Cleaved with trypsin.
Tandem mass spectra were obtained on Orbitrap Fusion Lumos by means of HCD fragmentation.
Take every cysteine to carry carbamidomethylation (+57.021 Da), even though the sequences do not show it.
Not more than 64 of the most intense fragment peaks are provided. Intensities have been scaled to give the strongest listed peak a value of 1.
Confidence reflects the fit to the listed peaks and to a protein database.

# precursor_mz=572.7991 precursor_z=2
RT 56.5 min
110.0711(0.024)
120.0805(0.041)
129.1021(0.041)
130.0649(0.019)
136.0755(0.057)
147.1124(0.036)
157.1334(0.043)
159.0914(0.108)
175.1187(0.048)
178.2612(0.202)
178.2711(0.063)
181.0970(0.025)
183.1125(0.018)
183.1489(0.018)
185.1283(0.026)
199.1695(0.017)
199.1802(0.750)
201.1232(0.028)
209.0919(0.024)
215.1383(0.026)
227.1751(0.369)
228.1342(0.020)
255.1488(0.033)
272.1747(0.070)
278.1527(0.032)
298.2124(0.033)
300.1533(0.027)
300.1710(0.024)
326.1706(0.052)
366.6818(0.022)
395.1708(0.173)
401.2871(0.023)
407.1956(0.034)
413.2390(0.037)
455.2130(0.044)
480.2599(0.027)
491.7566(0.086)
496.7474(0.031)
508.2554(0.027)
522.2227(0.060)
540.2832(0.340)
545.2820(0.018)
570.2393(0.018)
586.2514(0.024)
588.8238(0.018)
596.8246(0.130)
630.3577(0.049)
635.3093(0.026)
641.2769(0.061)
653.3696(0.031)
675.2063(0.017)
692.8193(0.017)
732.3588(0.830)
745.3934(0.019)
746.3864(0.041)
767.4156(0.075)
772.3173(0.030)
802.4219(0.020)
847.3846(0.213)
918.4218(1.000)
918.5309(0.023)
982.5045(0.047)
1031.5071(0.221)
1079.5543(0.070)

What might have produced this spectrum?
ILADPLDEMK, probability 0.99

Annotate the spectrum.
y1-H2O+ = 129.1021, y1+ = 147.1124, int LA-CO = 157.1334, int LA = 185.1283, a2+ = 199.1802, b2+ = 227.1751, y2+ = 278.1527, b3+ = 298.2124, int LAD = 300.1533, int DPL = 326.1706, y6++ = 366.6818, y3+ = 407.1956, b4+ = 413.2390, int PLDE = 455.2130, y4+ = 522.2227, int PLDEM = 586.2514, y5+ = 635.3093, y6+ = 732.3588, y7+ = 847.3846, y8+ = 918.4218, y9+ = 1031.5071
Probably co-isolated: EPWLLPSQHNDIIR [z=3] - y1+ = 175.1187, y3+ = 401.2871, y5+ = 630.3577, y6+ = 767.4156, y8+ = 982.5045, y9+ = 1079.5543